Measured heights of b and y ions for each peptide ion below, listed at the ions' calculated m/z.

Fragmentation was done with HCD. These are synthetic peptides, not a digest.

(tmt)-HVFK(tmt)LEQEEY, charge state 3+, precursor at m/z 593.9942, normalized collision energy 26
182.081	28	y1
311.124	4	y2
367.229	9	b1
440.166	2	y3
466.298	9	b2
485.816	27	b4++
542.358	30	b5++
568.225	2	y4
606.879	77	b6++
613.366	1	b3
670.908	65	b7++
735.429	100	b8++
799.951	85	b9++
1167.609	2	y7

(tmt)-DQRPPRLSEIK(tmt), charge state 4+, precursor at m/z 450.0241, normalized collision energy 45
315.182	7	b3++
327.193	1	b6+++
345.197	100	b1
363.708	4	b4++
376.276	57	y1
412.235	1	b5++
473.256	11	b2
484.966	4	y10+++
487.813	3	y6++
489.360	21	y2
490.285	16	b6++
536.340	11	y7++
584.866	16	y8++
590.343	4	b8++
618.402	3	y3
629.357	2	b3
705.434	9	y4
818.518	6	y5
823.462	2	b5
979.563	1	b6

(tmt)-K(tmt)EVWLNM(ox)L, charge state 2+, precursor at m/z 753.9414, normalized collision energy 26
279.137	20	y2
393.180	22	y3
501.313	40	b4++
506.264	6	y4
557.855	56	b5++
587.428	9	b1
614.876	100	b6++
688.394	82	b7++
692.344	7	y5
716.471	10	b2
791.412	1	y6
815.539	18	b3
1001.618	17	b4
1114.703	21	b5
1228.745	10	b6

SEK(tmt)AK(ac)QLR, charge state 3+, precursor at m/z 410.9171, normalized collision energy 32
175.119	18	y1
217.082	25	b2
287.674	14	b3++
288.203	14	y2
293.687	5	y4++
329.206	3	y5++
408.245	2	b5++
416.262	58	y3
507.835	100	y6++
572.356	9	y7++
574.340	18	b3
586.367	33	y4
645.377	6	b4
657.404	44	y5

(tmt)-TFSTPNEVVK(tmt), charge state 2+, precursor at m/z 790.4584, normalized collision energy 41
331.218	55	b1
376.276	100	y1
475.344	52	y2
478.286	38	b2
565.318	62	b3
574.413	25	y3
666.366	52	b4
703.455	13	y4
817.498	6	y5
877.462	10	b6
914.551	60	y6
1006.504	33	b7
1015.599	6	y7
1102.631	9	y8
1105.573	13	b8
1204.641	6	b9
1249.699	6	y9

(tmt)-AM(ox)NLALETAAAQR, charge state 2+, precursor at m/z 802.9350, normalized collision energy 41
175.119	100	y1
301.207	84	b1
303.178	13	y2
374.215	17	y3
445.252	16	y4
448.243	8	b2
516.289	26	y5
562.286	19	b3
579.317	1	y11++
617.337	54	y6
675.370	14	b4
746.407	44	b5
859.463	29	y8
930.500	31	y9
988.534	5	b7
1043.584	16	y10
1089.581	2	b8
1157.627	21	y11
1231.655	1	b10

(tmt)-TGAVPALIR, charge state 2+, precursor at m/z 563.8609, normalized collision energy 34
175.119	83	y1
288.203	5	y2
331.218	24	b1
388.239	8	b2
401.287	3	y3
459.276	31	b3
558.345	100	b4
569.377	31	y5
655.398	2	b5
668.445	8	y6
726.435	61	b6
739.482	6	y7
796.504	38	y8
839.519	57	b7
952.603	23	b8

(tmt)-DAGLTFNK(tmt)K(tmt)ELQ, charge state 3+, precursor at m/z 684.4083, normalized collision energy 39
147.076	8	y1
260.160	1	y2
345.197	100	b1
416.234	5	b2
473.256	5	b3
552.363	2	y5++
586.340	5	b4
609.385	2	y6++
682.919	1	y7++
687.387	3	b5
733.443	2	y8++
746.461	4	y4
789.985	2	y9++
834.456	1	b6
854.014	11	y11++